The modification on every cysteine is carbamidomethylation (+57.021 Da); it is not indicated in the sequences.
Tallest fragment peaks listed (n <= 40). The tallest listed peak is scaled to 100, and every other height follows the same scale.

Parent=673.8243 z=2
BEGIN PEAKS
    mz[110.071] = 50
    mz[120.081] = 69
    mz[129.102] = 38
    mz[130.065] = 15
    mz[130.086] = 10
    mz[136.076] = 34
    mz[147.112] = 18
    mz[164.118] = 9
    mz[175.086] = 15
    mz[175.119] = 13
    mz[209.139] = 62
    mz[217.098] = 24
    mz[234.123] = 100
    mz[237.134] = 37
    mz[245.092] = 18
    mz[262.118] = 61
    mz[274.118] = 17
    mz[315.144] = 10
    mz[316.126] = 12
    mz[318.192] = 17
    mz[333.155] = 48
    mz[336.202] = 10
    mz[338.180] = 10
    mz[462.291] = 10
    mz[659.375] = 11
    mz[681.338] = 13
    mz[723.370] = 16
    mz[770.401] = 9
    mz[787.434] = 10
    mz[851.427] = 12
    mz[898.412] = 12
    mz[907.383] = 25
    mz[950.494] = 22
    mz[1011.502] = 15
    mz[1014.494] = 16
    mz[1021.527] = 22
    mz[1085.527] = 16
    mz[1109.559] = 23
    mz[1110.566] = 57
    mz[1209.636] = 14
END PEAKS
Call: NFAYQNM[+15.9949]TTIK
Posterior probability: 0.99
Monoisotopic mass: 1345.6336 Da
Matched intensity: 55%
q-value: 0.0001
Observed mass: 1345.634 Da
Marked peaks: 120.081 imm. F, 129.102 y1-18, 130.086 y1-17, 136.076 imm. Y, 147.112 y1, 234.123 a2, 245.092 b2-17, 262.118 b2, 315.144 b3-18, 316.126 b3-17, 333.155 b3, 462.291 y4, 659.375 y6-64, 723.370 y6, 787.434 y7-64, 851.427 y7, 950.494 y8-64, 1014.494 y8, 1021.527 y9-64, 1085.527 y9

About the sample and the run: Proteins were digested with trypsin. Setup: Q Exactive, HCD.